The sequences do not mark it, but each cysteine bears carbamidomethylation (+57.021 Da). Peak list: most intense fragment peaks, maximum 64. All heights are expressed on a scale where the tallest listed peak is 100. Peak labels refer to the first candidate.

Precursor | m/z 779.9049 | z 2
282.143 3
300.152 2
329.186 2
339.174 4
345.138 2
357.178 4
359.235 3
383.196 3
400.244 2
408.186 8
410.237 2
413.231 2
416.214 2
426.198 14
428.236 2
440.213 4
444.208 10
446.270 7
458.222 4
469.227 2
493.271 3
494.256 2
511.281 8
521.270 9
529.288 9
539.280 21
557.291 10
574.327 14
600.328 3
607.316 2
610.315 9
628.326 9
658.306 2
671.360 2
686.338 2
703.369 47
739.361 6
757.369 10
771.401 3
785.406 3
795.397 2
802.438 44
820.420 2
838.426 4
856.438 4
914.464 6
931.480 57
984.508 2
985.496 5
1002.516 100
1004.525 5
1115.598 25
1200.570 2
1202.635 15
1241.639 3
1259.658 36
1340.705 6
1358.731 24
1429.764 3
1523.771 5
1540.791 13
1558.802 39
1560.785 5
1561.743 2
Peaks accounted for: 359.24 -> y3; 446.27 -> y4; 574.33 -> y5; 703.37 -> y6; 802.44 -> y7; 931.48 -> y8; 1002.52 -> y9; 1115.60 -> y10; 1202.64 -> y11; 1259.66 -> y12; 1358.73 -> y13; 1429.76 -> y14; 300.15 -> b3; 357.18 -> b4; 444.21 -> b5; 557.29 -> b6; 628.33 -> b7; 757.37 -> b8; 856.44 -> b9; 1200.57 -> b12; 686.34 -> y6-NH3; 785.41 -> y7-NH3; 914.46 -> y8-NH3; 984.51 -> y9-H2O; 1241.64 -> y12-H2O; 1340.71 -> y13-H2O; 282.14 -> b3-H2O; 426.20 -> b5-H2O; 539.28 -> b6-H2O; 610.32 -> b7-H2O; 739.36 -> b8-H2O; 838.43 -> b9-H2O; 416.21 -> a5; 600.33 -> a7; 1558.80 -> prec; 345.14 -> internal EQS
Best match: EAVGSIAEVEQSALR - secure, 99%
Modifications: none; Chemical formula: C65H111N19O25; Calculated mass: 1557.7999 Da; Error: -3.0 ppm; Matched intensity: 83%; Protein: Methyl-accepting chemotaxis protein McpR, putative (CC_2810, Q9A4M0); Location: 248-262; Taxon: Caulobacter vibrioides

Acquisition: The digest was prepared with trypsin. Data were collected on timsTOF Pro.